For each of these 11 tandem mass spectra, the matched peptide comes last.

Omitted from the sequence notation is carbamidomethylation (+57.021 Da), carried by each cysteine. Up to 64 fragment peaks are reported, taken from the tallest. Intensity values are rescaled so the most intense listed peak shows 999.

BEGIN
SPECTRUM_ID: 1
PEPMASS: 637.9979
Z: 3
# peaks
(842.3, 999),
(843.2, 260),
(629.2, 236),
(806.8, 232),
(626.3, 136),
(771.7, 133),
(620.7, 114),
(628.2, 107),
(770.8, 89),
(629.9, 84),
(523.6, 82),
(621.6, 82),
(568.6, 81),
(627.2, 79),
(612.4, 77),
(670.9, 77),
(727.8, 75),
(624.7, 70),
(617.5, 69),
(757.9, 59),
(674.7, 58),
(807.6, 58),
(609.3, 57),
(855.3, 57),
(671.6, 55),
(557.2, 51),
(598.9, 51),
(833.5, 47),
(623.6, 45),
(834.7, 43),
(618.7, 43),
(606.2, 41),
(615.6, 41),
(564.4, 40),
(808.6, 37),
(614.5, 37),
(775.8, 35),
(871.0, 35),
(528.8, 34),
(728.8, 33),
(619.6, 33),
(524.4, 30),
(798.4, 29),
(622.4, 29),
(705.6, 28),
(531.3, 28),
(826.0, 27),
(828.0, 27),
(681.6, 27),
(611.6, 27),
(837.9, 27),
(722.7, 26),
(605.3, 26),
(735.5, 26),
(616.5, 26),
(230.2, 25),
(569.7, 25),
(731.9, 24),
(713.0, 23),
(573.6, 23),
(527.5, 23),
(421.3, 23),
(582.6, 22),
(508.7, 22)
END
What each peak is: 842.3 y18^2+; 806.8 y17^2+; 770.8 y16^2+; 230.2 b2
Possible peptides: {"TQAASLLDTGALSVHAGDGK": "very likely"}

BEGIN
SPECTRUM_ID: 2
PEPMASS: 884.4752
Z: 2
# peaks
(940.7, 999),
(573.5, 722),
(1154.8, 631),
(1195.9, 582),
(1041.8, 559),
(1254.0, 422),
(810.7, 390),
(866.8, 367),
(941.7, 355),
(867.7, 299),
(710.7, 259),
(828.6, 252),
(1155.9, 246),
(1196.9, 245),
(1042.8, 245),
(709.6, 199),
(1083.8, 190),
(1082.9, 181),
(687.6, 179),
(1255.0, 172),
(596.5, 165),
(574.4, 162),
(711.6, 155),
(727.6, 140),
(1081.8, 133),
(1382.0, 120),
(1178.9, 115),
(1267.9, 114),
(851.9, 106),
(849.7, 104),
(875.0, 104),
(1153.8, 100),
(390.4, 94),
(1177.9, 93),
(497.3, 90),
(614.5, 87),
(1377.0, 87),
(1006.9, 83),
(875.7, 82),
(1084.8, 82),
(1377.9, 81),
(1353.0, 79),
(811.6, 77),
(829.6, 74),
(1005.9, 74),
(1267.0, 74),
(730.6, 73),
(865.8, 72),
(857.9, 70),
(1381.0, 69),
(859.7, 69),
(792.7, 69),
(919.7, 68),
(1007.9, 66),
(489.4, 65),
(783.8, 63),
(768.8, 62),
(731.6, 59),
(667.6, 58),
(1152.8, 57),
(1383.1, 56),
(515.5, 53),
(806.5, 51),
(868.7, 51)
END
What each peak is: 940.7 y9; 573.5 y5; 1154.8 y11; 1195.9 b13; 1041.8 y10; 1254.0 y12; 810.7 b9-H2O; 941.7 y9 isotope; 828.6 b9; 1155.9 y11 isotope; 1196.9 b13 isotope; 1042.8 y10 isotope; 709.6 b8-H2O; 687.6 y6; 1255.0 y12 isotope; 596.5 b7-H2O; 574.4 y5 isotope; 727.6 b8; 1081.8 b12; 1177.9 b13-H2O; 497.3 b6-H2O; 614.5 b7; 875.7 precursor-H2O^2+; 1353.0 y13; 811.6 b9-H2O isotope; 829.6 b9 isotope; 515.5 b6
Possible peptides: {"EGGTAVVLTGPVNPPGFR": "very likely"}

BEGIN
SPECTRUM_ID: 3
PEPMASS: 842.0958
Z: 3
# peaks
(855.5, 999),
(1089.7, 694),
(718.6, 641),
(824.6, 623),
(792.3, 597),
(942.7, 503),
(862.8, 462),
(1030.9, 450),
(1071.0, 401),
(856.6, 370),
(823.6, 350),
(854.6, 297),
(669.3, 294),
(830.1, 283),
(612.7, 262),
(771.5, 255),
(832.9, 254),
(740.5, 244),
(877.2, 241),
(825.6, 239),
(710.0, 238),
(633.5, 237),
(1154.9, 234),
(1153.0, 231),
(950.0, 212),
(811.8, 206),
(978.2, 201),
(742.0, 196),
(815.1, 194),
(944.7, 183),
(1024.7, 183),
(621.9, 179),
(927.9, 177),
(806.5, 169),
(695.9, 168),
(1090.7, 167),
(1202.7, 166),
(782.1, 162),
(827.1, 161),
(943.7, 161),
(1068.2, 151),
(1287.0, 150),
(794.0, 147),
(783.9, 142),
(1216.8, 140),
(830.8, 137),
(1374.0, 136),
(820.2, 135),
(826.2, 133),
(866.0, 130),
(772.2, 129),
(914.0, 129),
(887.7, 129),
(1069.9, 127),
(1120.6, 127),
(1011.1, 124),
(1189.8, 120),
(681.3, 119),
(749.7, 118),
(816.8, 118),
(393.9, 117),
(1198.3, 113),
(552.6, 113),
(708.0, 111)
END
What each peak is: 855.5 y7; 1089.7 y9; 718.6 b17^2+; 792.3 b18^2+; 942.7 y8 or y19^2+; 862.8 y17-H2O^2+; 1071.0 y22^2+; 856.6 y7 isotope; 854.6 b10; 669.3 b16^2+; 612.7 b15^2+; 740.5 y6; 1153.0 b14; 978.2 y20^2+; 1090.7 y9 isotope; 772.2 y14^2+; 1120.6 y23^2+; 1189.8 b25^2+; 552.6 b6-H2O
Possible peptides: {"GDIVANAAAAGAVAALVFSDPFDYAK": "very likely"}

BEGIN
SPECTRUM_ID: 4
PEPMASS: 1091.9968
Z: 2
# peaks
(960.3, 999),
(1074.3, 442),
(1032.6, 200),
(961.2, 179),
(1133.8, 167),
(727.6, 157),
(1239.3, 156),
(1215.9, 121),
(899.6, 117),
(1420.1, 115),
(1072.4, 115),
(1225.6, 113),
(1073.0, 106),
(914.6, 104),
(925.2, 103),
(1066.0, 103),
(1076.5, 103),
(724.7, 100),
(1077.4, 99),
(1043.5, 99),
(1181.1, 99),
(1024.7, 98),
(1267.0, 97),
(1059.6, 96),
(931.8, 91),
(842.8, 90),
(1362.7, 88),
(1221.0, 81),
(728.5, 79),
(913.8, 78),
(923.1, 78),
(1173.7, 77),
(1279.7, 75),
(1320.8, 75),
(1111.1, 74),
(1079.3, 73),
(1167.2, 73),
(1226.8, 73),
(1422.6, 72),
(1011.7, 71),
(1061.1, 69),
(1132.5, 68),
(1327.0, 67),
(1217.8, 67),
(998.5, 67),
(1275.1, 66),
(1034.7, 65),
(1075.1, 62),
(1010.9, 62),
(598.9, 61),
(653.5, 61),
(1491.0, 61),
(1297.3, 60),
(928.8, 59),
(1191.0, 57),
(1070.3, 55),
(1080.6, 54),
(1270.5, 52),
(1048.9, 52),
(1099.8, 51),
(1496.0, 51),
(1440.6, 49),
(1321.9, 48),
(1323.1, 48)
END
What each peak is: 960.3 y18^2+; 1032.6 y19-H2O^2+; 727.6 y7; 728.5 y7 isotope; 1173.7 y11; 1270.5 b11
Possible peptides: {"TYPEDSAVM(ox)FLADGSATYTK": "very likely"}

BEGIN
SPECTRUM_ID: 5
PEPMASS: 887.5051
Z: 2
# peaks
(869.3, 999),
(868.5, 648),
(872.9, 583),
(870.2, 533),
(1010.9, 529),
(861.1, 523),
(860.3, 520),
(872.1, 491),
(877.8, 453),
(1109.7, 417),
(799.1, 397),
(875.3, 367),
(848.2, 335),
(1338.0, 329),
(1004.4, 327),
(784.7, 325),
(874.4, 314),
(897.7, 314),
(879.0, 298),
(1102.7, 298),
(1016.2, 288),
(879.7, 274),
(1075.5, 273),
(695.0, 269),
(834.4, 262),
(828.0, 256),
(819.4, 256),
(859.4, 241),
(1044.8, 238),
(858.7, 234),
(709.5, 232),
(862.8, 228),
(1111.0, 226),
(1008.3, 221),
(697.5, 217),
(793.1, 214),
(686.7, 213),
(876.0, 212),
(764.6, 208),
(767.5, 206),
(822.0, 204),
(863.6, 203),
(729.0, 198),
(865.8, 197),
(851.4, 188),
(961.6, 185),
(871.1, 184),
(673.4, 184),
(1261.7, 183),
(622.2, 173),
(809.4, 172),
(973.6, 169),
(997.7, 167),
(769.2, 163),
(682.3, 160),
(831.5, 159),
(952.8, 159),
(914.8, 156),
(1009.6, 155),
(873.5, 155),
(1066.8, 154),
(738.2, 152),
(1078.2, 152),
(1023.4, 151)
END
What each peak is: 1010.9 y10; 877.8 b8; 1109.7 y11; 1338.0 y13; 784.7 y8; 897.7 y9; 697.5 y7; 764.6 b7; 738.2 y14^2+
Possible peptides: {"LSVHDLVLLSGGHTIGR": "very likely"}

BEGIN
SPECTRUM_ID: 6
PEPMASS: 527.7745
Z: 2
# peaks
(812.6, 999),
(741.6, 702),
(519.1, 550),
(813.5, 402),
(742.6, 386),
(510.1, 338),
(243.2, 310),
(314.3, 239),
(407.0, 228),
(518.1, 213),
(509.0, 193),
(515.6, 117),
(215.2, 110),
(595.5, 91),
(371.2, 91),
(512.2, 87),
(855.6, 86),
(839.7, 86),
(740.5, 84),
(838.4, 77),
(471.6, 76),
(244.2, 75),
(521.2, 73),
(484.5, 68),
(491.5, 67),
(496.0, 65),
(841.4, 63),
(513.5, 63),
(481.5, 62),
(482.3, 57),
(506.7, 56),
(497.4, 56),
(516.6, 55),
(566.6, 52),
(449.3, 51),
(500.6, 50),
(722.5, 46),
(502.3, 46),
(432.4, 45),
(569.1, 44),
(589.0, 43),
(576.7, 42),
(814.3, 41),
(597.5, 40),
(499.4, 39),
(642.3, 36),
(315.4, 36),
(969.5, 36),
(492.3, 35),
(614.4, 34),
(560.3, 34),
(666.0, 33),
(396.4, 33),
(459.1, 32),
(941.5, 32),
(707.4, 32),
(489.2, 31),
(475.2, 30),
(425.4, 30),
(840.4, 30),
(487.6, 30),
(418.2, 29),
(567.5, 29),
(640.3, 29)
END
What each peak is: 812.6 y8; 741.6 y7; 519.1 precursor-H2O^2+; 813.5 y8 isotope; 742.6 y7 isotope; 243.2 b2; 314.3 b3; 407.0 y8^2+; 515.6 y5; 215.2 a2; 371.2 y7^2+; 740.5 b7; 497.4 y5-H2O; 516.6 y5 isotope; 722.5 b7-H2O; 941.5 y9
Possible peptides: {"LEAPEAEAPK": "near certain"}

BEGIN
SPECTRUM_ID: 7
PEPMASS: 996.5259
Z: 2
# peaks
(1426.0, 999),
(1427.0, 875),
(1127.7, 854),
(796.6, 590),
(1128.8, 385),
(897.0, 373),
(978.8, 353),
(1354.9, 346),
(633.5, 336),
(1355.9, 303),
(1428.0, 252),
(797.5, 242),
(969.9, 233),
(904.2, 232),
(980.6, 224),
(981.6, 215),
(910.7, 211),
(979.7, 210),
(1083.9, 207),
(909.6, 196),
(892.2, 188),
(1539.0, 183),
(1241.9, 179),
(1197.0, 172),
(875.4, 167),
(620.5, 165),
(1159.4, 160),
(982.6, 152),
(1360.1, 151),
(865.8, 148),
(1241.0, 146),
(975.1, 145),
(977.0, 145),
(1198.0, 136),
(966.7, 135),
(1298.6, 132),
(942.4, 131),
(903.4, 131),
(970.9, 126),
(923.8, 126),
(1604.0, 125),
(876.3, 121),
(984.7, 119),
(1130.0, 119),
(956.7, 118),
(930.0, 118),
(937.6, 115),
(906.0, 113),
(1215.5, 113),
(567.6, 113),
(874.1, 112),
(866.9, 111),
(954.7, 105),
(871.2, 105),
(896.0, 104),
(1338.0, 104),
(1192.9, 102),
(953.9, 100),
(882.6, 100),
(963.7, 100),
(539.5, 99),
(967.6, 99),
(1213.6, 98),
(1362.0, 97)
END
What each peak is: 1426.0 y12; 1427.0 y12 isotope; 1127.7 y9; 796.6 y6; 1128.8 y9 isotope; 1354.9 y11; 633.5 y5; 1355.9 y11 isotope; 797.5 y6 isotope; 980.6 y8; 1083.9 b11; 909.6 y7; 1539.0 y13; 1197.0 b12; 875.4 y15^2+; 1360.1 b13; 865.8 b9; 1198.0 b12 isotope; 1604.0 b15; 567.6 b6; 539.5 a6
Possible peptides: {"VSGPLIANIFALYDENQK": "near certain"}

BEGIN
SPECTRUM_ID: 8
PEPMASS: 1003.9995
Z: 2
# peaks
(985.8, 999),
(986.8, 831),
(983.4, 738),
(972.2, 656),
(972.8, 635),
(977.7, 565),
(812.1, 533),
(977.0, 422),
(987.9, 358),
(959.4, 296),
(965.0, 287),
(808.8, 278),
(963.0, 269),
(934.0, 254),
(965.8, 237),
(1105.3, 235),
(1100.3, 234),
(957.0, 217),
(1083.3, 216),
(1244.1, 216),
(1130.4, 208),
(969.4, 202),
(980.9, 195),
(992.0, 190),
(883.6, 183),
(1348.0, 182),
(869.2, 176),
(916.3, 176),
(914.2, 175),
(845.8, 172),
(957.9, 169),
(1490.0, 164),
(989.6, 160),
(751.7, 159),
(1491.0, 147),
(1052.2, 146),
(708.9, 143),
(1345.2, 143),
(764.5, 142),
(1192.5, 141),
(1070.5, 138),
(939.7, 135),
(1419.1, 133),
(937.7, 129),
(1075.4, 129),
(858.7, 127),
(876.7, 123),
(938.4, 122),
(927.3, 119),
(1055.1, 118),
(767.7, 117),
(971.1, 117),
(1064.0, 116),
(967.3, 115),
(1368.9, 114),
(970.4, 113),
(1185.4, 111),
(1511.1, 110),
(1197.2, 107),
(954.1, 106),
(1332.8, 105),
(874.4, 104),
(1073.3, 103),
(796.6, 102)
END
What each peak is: -
Possible peptides: {"FEDDKEGSLQVVAAPM(ox)VR": "very likely"}

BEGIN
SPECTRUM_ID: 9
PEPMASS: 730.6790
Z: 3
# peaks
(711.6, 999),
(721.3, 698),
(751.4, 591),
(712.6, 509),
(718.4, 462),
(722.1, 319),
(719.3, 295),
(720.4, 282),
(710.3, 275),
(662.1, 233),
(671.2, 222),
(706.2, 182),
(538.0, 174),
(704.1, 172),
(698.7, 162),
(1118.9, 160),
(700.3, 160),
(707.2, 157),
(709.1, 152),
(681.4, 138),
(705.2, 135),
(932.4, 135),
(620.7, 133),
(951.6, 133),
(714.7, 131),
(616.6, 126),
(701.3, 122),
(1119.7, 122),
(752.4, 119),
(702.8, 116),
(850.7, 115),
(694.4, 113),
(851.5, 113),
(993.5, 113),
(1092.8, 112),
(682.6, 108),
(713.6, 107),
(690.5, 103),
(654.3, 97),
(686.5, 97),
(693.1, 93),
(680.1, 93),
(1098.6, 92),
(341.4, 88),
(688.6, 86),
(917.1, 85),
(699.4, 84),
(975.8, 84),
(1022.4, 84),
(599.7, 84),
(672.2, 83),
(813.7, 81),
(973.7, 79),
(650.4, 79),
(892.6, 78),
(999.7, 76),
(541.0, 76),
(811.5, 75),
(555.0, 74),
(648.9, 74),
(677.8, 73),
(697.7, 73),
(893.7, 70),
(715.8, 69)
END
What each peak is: 711.6 b14-H2O^2+; 751.4 y7; 671.2 b13^2+; 538.0 b11-H2O^2+; 752.4 y7 isotope; 694.4 y6; 993.5 b10; 1098.6 y10; 699.4 y13^2+; 1022.4 b20^2+; 813.7 b16^2+; 892.6 b9; 541.0 y10-H2O^2+
Possible peptides: {"DLVAAGHEVTVM(ox)TVGEESSDK": "near certain"}

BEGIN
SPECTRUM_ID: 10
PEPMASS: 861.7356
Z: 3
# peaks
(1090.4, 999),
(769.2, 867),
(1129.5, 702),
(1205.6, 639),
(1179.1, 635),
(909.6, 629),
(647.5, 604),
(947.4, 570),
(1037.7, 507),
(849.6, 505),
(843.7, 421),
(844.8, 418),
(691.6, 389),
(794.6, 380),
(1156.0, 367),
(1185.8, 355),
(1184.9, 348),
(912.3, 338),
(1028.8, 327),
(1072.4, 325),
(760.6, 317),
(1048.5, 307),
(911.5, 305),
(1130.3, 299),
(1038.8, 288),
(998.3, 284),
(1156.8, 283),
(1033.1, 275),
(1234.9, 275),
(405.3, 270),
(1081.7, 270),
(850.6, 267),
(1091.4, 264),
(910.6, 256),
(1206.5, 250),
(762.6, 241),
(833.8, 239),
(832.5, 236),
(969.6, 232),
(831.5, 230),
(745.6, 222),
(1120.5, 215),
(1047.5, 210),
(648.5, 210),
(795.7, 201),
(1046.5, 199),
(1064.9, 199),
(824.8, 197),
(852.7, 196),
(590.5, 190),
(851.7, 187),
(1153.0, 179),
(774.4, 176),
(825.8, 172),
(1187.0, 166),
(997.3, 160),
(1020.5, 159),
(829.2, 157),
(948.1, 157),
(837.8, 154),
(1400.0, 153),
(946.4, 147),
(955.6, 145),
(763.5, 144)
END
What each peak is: 1090.4 b20^2+; 1129.5 y20^2+; 909.6 y8; 647.5 y6; 947.4 y17^2+; 1037.7 y9; 849.6 b8; 691.6 b6 or b13-H2O^2+; 794.6 y7; 1156.0 b21^2+; 1184.9 y10; 1028.8 y18^2+; 1072.4 y19^2+; 760.6 y13^2+; 911.5 y16^2+; 1038.8 y9 isotope; 405.3 y3; 850.6 b8 isotope; 910.6 y8 isotope; 762.6 b7; 832.5 b8-NH3; 745.6 b7-NH3; 648.5 y6 isotope; 795.7 y7 isotope; 824.8 y14^2+; 590.5 y5; 829.2 b15-H2O^2+; 1400.0 b13; 763.5 b7 isotope
Possible peptides: {"NLVNSYASSQSTFFQDFGNAMVR": "near certain"}

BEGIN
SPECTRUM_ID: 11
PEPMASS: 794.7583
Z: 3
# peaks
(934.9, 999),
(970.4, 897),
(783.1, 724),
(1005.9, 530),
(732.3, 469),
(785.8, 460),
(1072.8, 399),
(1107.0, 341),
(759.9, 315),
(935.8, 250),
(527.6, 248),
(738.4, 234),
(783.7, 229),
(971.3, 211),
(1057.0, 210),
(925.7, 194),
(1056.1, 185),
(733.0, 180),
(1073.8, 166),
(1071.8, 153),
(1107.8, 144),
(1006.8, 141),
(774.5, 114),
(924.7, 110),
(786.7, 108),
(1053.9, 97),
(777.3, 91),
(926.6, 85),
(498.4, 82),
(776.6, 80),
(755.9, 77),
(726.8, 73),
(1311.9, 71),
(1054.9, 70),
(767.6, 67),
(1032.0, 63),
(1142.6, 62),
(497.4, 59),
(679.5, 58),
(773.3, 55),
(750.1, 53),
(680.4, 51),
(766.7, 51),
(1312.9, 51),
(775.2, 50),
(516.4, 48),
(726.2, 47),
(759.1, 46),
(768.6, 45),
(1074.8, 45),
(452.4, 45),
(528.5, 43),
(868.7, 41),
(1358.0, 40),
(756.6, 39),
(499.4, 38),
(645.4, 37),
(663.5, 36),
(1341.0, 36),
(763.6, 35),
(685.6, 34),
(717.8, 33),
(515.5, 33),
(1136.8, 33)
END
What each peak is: 934.9 y17^2+; 970.4 y18^2+; 1005.9 y19^2+ or b20^2+; 1107.0 y21^2+; 527.6 y9^2+; 738.4 y21^3+; 925.7 y17-H2O^2+; 1056.1 y20^2+; 1053.9 y9; 1054.9 y9 isotope; 515.5 b6
Possible peptides: {"VATTAAPDLDTASDPPLNIFKPK": "very likely"}

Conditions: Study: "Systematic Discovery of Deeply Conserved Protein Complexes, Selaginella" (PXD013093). organism=Selaginella moellendorffii. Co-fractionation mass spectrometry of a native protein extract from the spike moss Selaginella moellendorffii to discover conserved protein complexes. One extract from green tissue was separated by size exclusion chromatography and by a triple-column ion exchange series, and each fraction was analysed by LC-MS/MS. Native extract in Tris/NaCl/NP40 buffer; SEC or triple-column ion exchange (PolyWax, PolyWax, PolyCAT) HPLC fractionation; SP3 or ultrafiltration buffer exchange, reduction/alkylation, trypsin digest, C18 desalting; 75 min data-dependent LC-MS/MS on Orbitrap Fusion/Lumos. The digest was prepared with trypsin. Acquired on Orbitrap Fusion Lumos. Fragment m/z values are accurate only to about 0.5.